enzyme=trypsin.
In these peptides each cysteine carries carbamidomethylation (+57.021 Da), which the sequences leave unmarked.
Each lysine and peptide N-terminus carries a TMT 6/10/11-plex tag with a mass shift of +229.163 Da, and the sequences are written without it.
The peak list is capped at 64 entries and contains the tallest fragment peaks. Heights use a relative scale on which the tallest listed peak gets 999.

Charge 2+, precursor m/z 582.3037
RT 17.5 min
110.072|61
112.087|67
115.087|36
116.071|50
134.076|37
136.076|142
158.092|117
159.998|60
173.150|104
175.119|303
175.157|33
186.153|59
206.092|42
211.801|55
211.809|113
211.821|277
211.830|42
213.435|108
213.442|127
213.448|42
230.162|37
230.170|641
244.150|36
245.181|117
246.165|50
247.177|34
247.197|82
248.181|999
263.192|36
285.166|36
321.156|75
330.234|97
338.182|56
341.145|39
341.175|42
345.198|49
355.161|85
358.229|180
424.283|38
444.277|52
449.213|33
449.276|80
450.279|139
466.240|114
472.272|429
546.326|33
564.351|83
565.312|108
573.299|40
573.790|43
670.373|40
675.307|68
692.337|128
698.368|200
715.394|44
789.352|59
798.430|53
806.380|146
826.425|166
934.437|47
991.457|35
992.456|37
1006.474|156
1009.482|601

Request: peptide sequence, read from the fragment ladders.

With a charge of 2+, the precursor at m/z 582.3037 amounts to 1162.593 Da as a neutral molecule.

Series: y; read from: C-terminus; start: water plus a proton (19.018):
y1 175.119: +156.101 = R
y2 338.182: +163.063 = Y
y3 466.240: +128.058 = Q
y5 692.337: +226.097 = a gap that could be E + P
y6 806.380: +114.043 = N
Final y -> MH+: 357.22 = Q with the terminal +229.16

b series, reading in from the N-terminus, initial value a proton (1.007):
b1 358.229: +357.222 = Q with the terminal +229.16
b2 472.272: +114.043 = N
b4 698.368: +226.096 = a gap that could be E + P
b5 826.425: +128.057 = Q
(MH+ - H2O) less the final b ion: 319.16 = a gap that could be R + Y

These steps get as far as QN[226.096]QYR, leaving the gaps open.

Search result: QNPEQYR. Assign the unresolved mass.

PE accounts for the 226.096 gap (calc. 226.095).
Calculated mass 1162.593 Da; observed 1162.593 Da.

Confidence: 99%
Peak assignments:
Imm-R-NH3: 112.09
Imm-Y: 136.08
y1-NH3: 158.09
y1: 175.12
whole tag: 230.17
y2-NH3: 321.16
a1: 330.23
y2: 338.18
internal NPE: 341.15
internal PEQ: 355.16
b1: 358.23
a2: 444.28
y3-NH3: 449.21
y3: 466.24
b2: 472.27
precursor-H2O++: 573.30
precursor-NH3++: 573.79
a4: 670.37
y5-NH3: 675.31
y5: 692.34
b4: 698.37
y6-NH3: 789.35
a5: 798.43
y6: 806.38
b5: 826.43